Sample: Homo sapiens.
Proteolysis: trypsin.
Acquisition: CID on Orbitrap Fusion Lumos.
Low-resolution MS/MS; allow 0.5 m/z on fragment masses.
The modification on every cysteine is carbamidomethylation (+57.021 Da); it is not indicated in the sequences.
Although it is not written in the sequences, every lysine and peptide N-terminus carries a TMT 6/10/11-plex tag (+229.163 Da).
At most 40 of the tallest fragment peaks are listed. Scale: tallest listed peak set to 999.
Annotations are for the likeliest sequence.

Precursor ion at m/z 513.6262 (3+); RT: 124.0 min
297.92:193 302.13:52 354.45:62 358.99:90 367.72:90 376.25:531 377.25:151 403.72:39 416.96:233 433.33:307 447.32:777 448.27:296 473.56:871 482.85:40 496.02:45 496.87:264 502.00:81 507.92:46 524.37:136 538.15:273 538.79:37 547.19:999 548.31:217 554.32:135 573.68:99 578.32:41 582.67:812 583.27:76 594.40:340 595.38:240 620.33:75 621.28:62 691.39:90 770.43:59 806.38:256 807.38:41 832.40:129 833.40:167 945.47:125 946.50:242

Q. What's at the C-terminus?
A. Lysine (K).

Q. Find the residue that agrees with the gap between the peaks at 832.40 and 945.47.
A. Between the peaks lies a gap of 113.07, matching leucine or isoleucine (L/I), for which the residue mass is 113.08.

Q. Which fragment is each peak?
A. {"y1 +K": 376.25, "y2 +A": 447.32, "y3 +F": 594.40, "y3^2+": 297.92, "y4^2+ +L": 354.45, "b3 +FEN": 620.33, "b5 +PD": 832.40, "b5^2+": 416.96, "b6 +L": 945.47, "b6^2+": 473.56, "b7^2+ +F": 547.19, "b8^2+ +A": 582.67, "p-H2O^3+": 507.92, "y2 iso1": 448.27}

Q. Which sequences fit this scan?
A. FENPDLFAK
Reliability: confident, 99%

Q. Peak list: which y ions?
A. y1, y2, y3 and y4.